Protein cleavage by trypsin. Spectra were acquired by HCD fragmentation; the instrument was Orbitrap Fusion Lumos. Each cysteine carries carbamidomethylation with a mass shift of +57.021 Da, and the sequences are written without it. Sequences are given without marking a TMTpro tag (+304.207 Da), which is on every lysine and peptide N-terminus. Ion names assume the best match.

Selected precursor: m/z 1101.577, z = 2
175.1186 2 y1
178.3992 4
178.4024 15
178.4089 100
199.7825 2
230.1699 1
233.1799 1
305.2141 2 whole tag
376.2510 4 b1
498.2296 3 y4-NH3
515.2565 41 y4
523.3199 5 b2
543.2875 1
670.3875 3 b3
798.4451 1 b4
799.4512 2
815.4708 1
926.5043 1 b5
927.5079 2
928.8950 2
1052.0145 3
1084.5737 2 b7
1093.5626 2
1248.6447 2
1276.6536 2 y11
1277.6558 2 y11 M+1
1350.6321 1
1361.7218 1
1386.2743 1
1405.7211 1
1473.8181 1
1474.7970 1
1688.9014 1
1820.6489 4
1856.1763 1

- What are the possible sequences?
  AFFQQGTYLLVDPNER, probability 0.99

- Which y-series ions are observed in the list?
  y1, y4 and y11.

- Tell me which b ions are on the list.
  b1, b2, b3, b4, b5 and b7.